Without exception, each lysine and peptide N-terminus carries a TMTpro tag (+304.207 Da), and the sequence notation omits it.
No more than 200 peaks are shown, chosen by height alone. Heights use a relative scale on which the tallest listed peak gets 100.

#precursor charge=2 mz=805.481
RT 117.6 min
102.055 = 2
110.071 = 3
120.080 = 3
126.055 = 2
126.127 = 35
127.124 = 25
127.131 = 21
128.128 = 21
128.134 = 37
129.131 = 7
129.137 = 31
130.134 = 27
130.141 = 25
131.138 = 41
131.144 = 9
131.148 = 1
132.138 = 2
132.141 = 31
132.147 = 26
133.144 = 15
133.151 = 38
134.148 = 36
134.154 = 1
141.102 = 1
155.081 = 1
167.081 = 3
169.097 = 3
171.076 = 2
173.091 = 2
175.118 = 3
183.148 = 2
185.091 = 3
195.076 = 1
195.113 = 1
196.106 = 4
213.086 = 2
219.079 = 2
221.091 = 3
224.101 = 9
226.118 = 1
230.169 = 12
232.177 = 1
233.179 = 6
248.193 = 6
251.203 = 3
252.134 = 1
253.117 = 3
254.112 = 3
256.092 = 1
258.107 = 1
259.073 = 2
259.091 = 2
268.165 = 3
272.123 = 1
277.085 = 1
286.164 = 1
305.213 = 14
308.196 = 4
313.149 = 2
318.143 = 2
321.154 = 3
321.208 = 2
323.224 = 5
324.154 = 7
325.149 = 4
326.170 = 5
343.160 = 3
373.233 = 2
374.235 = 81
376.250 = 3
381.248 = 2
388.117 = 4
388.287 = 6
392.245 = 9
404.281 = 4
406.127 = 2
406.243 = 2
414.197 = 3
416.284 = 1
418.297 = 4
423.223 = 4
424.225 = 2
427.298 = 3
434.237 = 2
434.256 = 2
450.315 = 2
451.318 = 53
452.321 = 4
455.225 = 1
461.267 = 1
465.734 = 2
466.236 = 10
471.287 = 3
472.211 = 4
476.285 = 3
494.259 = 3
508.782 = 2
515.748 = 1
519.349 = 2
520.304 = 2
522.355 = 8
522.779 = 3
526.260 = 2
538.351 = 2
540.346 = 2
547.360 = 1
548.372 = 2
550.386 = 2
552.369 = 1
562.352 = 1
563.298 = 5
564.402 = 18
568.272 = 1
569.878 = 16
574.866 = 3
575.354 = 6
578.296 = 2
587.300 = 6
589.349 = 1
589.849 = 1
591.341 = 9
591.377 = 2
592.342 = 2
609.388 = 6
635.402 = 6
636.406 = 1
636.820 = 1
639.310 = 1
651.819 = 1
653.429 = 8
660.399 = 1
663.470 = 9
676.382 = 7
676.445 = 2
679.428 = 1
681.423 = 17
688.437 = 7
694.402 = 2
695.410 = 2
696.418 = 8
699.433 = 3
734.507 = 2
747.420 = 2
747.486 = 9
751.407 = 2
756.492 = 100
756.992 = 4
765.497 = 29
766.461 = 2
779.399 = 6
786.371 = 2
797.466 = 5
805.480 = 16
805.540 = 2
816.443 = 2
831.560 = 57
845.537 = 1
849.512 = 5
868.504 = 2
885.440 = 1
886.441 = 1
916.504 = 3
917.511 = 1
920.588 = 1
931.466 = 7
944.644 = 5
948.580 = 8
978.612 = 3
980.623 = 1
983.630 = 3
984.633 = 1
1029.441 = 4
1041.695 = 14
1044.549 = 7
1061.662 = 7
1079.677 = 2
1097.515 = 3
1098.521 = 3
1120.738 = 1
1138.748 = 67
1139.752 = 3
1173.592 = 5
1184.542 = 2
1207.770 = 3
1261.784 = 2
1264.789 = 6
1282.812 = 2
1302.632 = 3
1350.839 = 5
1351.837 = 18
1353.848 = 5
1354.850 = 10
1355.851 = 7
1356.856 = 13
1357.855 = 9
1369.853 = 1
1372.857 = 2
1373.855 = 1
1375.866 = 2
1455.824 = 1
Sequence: S[+79.9663]PPLPAVIK, 0.90
Modifications: phosphorylation on S1
Chemical formula: C60[13C]14H127N12[15N]4O20P
Calculated monoisotopic mass: 1608.9501 Da
Cleavages seen: 8 of 8
Order taken from the database: none
Matched peaks: {"126.127": "reporter", "127.124": "reporter", "127.131": "reporter", "128.128": "reporter", "128.134": "reporter", "129.131": "reporter", "129.137": "reporter", "130.134": "reporter", "130.141": "reporter", "131.138": "reporter", "131.144": "reporter", "131.148": "reporter", "132.138": "reporter", "132.141": "reporter", "132.147": "reporter", "133.144": "reporter", "133.151": "reporter", "134.148": "reporter", "134.154": "reporter", "141.102": "int. PA-CO", "169.097": "int. PA", "195.113": "int. PP", "268.165": "int. PAV", "305.213": "whole tag", "308.196": "int. PPL", "381.248": "int. LPAV", "416.284": "y5 2+", "451.318": "y1", "452.321": "y1 iso1", "471.287": "b2-H3PO4", "472.211": "b1", "476.285": "int. PPLPA", "564.402": "y2", "569.878": "y8 2+", "575.354": "int. PPLPAV", "663.470": "y3", "681.423": "b4-H3PO4", "734.507": "y4", "751.407": "a4", "756.492": "parent-H3PO4 2+", "756.992": "parent-H3PO4 2+ iso1", "779.399": "b4", "805.480": "parent 2+", "831.560": "y5", "849.512": "b6-H3PO4", "944.644": "y6", "948.580": "b7-H3PO4", "1041.695": "y7", "1061.662": "b8-H3PO4", "1138.748": "y8", "1139.752": "y8 iso1"}

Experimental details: Digestion protease: trypsin. Frag. method: HCD.